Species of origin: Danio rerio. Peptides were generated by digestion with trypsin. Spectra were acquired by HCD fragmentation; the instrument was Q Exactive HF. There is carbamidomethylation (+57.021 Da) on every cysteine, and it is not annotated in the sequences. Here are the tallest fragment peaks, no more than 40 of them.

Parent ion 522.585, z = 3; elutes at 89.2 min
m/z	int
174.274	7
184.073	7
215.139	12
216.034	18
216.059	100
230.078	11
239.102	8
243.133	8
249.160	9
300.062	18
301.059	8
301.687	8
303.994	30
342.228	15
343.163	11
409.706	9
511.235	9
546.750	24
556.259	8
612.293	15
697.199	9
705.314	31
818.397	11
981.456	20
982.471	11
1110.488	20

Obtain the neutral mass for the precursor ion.
In daltons, 1564.733, from (m/z − 1.00728) × 3.

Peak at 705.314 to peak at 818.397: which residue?
The gap amounts to 113.083; the matching residue is leucine or isoleucine (L/I) at residue mass 113.084.

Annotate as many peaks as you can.
y5 at 705.314; y6 +I at 818.397; y6^2 at 409.706; y7 +Y at 981.456; y8 +E at 1110.488; y9^2 +L at 612.293; b2 +ND at 230.078; b3 +L at 343.163; y8-H2O^2 at 546.750

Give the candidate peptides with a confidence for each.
{"NDLLEYINCHFK": "99%"}